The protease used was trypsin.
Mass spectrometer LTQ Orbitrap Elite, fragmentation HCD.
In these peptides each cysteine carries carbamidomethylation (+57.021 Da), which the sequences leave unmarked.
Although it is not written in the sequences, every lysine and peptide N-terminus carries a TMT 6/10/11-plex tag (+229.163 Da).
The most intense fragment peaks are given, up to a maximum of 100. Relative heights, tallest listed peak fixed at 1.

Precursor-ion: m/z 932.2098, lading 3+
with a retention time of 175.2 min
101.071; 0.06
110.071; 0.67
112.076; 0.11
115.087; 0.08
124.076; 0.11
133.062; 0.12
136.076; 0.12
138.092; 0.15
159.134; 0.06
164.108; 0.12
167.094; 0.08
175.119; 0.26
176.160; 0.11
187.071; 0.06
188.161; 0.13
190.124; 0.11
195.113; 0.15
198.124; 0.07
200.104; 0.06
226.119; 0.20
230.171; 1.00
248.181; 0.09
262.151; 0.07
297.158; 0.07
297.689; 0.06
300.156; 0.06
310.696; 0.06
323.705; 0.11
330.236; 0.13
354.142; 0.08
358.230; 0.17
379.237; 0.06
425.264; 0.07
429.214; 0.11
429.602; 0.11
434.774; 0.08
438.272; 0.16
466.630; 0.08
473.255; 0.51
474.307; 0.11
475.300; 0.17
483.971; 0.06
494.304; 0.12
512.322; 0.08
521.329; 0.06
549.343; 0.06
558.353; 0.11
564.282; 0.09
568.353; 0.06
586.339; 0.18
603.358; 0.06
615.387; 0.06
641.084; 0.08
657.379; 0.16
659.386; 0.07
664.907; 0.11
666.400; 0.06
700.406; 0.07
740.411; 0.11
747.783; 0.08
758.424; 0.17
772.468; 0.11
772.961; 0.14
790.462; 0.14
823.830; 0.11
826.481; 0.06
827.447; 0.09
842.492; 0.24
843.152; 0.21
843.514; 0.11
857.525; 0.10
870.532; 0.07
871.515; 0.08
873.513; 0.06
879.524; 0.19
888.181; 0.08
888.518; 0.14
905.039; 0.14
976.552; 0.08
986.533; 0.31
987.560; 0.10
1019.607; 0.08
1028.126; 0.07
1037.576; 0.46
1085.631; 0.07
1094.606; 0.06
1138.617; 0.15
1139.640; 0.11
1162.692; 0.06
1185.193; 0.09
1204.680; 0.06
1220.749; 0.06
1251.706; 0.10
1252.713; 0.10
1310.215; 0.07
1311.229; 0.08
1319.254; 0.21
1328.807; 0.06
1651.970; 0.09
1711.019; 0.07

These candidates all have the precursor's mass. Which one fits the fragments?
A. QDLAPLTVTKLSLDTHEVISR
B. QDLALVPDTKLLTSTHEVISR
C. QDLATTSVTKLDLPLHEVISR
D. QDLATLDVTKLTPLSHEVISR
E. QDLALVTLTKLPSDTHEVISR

Candidate D: QDLATLDVTKLTPLSHEVISR. b and y ions that find a matching peak: 10 for A, 10 for B, 11 for C, 20 for D and 10 for E.

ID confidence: 0.99
Identified fragments:
tag ion 230.171
imm. H 110.071
b2 473.255
y9 1037.576
b7 986.533
y1 175.119
b12^2 879.524
b3 586.339
b5 758.424
b1 358.230
b4 657.379
y10 1138.617
y14^2 905.039
a1 330.236
b10^2 772.468
y4 474.307
a3 558.353
a6 843.514
y6 740.411
y11 isotope 1252.713
y11 1251.706
y7 827.447
PLSHE internal 564.282
b6 871.515
b15-NH3^2 1019.607
SHE internal 354.142
b12-H2O^2 870.532
b15^2 1028.126
y2 262.151
imm. Q 101.071
y5 603.358
DLA internal 300.156